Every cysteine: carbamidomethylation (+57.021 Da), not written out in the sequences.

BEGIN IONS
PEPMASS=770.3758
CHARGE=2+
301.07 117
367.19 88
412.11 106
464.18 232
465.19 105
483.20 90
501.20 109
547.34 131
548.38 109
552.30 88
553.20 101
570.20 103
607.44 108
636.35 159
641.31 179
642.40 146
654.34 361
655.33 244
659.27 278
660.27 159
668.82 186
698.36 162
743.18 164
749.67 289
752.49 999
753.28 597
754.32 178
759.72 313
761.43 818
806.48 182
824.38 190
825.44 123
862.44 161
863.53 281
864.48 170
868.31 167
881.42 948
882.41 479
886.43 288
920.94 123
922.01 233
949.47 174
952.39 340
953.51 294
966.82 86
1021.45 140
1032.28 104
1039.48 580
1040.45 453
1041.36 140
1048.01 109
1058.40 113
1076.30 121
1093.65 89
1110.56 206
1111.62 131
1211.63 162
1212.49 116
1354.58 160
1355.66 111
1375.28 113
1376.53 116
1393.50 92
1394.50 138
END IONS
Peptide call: GQDEASAGGIW[Trp->Kynurenin]GFIK
Confidence: 0.90
Mods: oxidation to kynurenine on W11 | Mass error: +0.3 ppm | Backbone bonds with an ion: 10 of 14 | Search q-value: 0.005 | Protein's organism: Homo sapiens | Precursor neutral mass: 1538.737 Da
Peak annotations:
- y8, 881.42
- precursor-H2O^2, 761.43
- y10, 1039.48
- y8 M+1, 882.41
- y10 M+1, 1040.45
- y5, 654.34
- y9, 952.39
- b10, 886.43
- b7, 659.27
- y4, 464.18
- y11, 1110.56
- y7, 824.38
- b10-H2O, 868.31
- y13, 1354.58
- y5-H2O, 636.35
- y10-H2O, 1021.45
- y11 M+1, 1111.62
- y7 M+1, 825.44
- b11, 1076.30
- b3, 301.07
- b14-NH3, 1376.53
- b11-H2O, 1058.40
- y13 M+1, 1355.66
- b5, 501.20
- b4-H2O, 412.11
- b6-H2O, 570.20
- b14, 1393.50
- b5-H2O, 483.20

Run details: The origin of the sample is Homo sapiens. The proteins underwent trypsin digestion. The fragment scans are low resolution (about ±0.5 m/z).